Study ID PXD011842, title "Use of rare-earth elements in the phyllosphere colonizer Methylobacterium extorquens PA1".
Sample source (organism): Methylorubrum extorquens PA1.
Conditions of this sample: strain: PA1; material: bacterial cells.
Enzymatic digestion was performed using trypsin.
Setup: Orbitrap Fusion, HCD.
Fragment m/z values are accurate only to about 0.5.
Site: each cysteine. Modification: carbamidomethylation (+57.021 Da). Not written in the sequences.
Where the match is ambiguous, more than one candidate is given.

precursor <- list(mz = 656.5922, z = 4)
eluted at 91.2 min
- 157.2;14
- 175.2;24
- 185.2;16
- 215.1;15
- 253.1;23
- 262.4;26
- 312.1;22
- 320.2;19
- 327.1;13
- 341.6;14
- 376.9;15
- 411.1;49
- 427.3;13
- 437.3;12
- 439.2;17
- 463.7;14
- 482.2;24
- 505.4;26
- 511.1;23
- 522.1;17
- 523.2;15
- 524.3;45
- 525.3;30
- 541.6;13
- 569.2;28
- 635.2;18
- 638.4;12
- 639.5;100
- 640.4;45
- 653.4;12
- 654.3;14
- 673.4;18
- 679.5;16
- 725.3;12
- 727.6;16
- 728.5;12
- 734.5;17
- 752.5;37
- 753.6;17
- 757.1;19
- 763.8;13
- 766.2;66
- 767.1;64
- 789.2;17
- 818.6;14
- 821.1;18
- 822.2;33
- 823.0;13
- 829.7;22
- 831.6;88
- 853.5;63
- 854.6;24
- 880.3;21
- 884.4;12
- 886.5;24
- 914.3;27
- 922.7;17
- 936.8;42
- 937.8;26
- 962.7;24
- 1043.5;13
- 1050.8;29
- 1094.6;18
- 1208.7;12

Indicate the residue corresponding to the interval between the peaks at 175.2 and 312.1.
The distance between the peaks is 136.9, which fits the residue mass of histidine (H), 137.1.

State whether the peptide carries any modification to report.
No.

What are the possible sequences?
HDWTLAEIQAIHDMPLLDLVHR
Posterior probability: 0.99

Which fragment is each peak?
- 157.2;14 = ?
- 175.2;24 = y1
- 185.2;16 = ?
- 215.1;15 = ?
- 253.1;23 = b2
- 262.4;26 = ?
- 312.1;22 = y2
- 320.2;19 = ?
- 327.1;13 = ?
- 341.6;14 = ?
- 376.9;15 = y6 2+
- 411.1;49 = y3 or a3
- 427.3;13 = b7 2+
- 437.3;12 = ?
- 439.2;17 = b3
- 463.7;14 = ?
- 482.2;24 = ?
- 505.4;26 = ?
- 511.1;23 = ?
- 522.1;17 = ?
- 523.2;15 = ?
- 524.3;45 = y4
- 525.3;30 = ?
- 541.6;13 = ?
- 569.2;28 = ?
- 635.2;18 = ?
- 638.4;12 = ?
- 639.5;100 = y5
- 640.4;45 = y5 isotope
- 653.4;12 = b5
- 654.3;14 = ?
- 673.4;18 = y11 2+
- 679.5;16 = ?
- 725.3;12 = ?
- 727.6;16 = ?
- 728.5;12 = ?
- 734.5;17 = y6-H2O
- 752.5;37 = y6
- 753.6;17 = y6 isotope
- 757.1;19 = ?
- 763.8;13 = ?
- 766.2;66 = b13 2+
- 767.1;64 = ?
- 789.2;17 = ?
- 818.6;14 = ?
- 821.1;18 = ?
- 822.2;33 = ?
- 823.0;13 = ?
- 829.7;22 = y14 2+ or y21 3+
- 831.6;88 = b14 2+
- 853.5;63 = b7
- 854.6;24 = b7 isotope
- 880.3;21 = b15 2+
- 884.4;12 = ?
- 886.5;24 = y15 2+
- 914.3;27 = ?
- 922.7;17 = ?
- 936.8;42 = b16 2+
- 937.8;26 = ?
- 962.7;24 = y8
- 1043.5;13 = ?
- 1050.8;29 = b18 2+
- 1094.6;18 = b9
- 1208.7;12 = y10

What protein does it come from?
Biotin synthase (bioB, A9W8M8), residues 17 to 38.